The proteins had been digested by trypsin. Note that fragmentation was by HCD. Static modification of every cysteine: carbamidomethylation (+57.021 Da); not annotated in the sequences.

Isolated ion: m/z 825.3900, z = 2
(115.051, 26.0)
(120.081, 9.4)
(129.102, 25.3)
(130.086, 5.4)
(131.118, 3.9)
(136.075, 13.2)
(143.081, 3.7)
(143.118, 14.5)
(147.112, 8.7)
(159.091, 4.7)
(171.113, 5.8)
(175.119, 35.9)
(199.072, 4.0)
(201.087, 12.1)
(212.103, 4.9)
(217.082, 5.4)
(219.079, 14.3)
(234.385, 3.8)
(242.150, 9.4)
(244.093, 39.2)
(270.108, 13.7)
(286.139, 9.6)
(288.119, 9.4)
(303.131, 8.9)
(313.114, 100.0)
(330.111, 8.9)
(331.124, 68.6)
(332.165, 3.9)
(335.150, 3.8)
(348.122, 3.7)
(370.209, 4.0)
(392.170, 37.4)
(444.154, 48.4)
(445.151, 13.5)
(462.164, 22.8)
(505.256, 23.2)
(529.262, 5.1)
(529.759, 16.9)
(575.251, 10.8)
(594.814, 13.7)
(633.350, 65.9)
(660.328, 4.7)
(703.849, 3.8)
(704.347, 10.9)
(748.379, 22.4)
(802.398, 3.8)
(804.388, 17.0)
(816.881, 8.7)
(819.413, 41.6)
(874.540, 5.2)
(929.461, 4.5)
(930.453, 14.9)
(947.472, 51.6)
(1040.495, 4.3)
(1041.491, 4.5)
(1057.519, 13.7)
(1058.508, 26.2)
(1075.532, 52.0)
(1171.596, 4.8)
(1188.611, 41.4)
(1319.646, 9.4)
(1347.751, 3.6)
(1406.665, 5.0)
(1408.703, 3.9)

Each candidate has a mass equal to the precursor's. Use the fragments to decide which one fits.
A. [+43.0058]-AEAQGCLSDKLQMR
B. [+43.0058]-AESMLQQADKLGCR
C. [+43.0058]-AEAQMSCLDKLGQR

B; [+43.0058]-AESMLQQADKLGCR. Match counts for b and y ions: 5 for A, 20 for B and 5 for C.

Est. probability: 99%
Marked peaks: 175.12 -> y1 | 335.15 -> y2 | 392.17 -> y3 | 505.26 -> y4 | 633.35 -> y5 | 748.38 -> y6 | 819.41 -> y7 | 947.47 -> y8 | 1075.53 -> y9 | 1188.61 -> y10 | 594.81 -> y10++ | 1319.65 -> y11 | 660.33 -> y11++ | 1406.67 -> y12 | 703.85 -> y12++ | 115.05 -> b1 | 244.09 -> b2 | 331.12 -> b3 | 462.16 -> b4 | 575.25 -> b5 | 802.40 -> y7-NH3 | 929.46 -> y8-H2O | 930.45 -> y8-NH3 | 1057.52 -> y9-H2O | 1058.51 -> y9-NH3 | 529.26 -> y9-H2O++ | 529.76 -> y9-NH3++ | 1171.60 -> y10-NH3 | 313.11 -> b3-H2O | 444.15 -> b4-H2O | 303.13 -> a3 | 816.88 -> prec-NH3++ | 143.12 -> internal LG-CO | 171.11 -> internal LG | 199.07 -> internal ES-H2O | 217.08 -> internal ES | 219.08 -> internal SM | 242.15 -> internal LQ | 330.11 -> internal ESM-H2O | 332.17 -> internal SML | 348.12 -> internal ESM | 370.21 -> internal LQQ